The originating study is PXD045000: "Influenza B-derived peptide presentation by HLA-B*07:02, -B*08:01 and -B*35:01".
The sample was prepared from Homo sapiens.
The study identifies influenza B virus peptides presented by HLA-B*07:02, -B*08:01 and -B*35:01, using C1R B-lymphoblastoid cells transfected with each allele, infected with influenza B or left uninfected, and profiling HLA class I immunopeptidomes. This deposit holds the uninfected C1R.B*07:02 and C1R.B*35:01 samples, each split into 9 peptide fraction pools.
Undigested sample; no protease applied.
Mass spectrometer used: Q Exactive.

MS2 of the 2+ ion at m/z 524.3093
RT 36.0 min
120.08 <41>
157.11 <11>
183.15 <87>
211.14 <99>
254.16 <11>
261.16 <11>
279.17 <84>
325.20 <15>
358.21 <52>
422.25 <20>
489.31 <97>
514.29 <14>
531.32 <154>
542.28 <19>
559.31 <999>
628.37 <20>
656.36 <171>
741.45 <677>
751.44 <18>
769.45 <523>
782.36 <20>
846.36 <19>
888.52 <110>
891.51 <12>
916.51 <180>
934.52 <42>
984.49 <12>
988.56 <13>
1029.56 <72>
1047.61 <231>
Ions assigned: 559.31 (b5), 741.45 (a7), 769.45 (b7), 1047.61 (prec), 916.51 (b8), 656.36 (b6), 531.32 (a5), 888.52 (a8), 211.14 (int PL), 489.31 (y4), 183.15 (int PL-CO), 279.17 (y2), 358.21 (int PLF), 422.25 (b4), 628.37 (a6), 542.28 (b5-NH3), 751.44 (b7-H2O), 325.20 (b3), 891.51 (y8), 261.16 (y2-H2O), 254.16 (b2)
Top candidate: RPAPHPLFL
How sure: firm, 99%
Mods: none; Mass error: +1.4 ppm; Cleavages seen: 8 of 8; Protein match: Armadillo repeat-containing protein 5 (ARMC5, Q96C12); Protein positions: 690-698; Species: Homo sapiens; Order not fixed by the main ion series: none